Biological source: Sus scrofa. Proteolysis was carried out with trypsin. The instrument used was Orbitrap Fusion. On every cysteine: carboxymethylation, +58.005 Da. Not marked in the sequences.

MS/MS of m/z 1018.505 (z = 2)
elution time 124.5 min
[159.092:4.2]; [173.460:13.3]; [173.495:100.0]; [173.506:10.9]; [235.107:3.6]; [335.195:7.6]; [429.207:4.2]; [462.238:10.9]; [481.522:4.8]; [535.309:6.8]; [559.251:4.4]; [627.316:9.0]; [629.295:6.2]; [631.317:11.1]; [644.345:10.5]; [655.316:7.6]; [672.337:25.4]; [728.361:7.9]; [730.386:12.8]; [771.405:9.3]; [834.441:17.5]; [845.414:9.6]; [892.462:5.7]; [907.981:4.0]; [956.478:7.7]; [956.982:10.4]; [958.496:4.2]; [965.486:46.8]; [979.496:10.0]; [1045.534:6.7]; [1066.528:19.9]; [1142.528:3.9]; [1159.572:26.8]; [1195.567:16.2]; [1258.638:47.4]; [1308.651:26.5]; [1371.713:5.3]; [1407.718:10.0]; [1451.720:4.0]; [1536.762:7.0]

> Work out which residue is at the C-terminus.
Lysine [K].

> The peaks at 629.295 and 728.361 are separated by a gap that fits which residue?
Gap 99.066: valine (V), residue mass 99.068.

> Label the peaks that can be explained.
y3 +TSK (335.20), y5 +SI (535.31), y8 +DLE (892.46), y9 +S (979.50), y10 +S (1066.53), y11 +E (1195.57), y12 +L (1308.65), y13 +V (1407.72), y14 +E (1536.76), b5 (629.30), b6 +V (728.36), imm. W (159.09)

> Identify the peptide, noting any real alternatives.
#1 AELWEVLESSDLESITSK, 99%

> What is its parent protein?
protein-serine/threonine phosphatase (A0A4X1T5Z2), residues 267 to 284; the same sequence is also encoded elsewhere (other genes: 19).

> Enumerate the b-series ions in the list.
b5 and b6.

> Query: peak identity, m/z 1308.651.
You are looking at y12 at m/z 1308.651, which corresponds to the last 12 residues (LESSDLESITSK), charge 1+.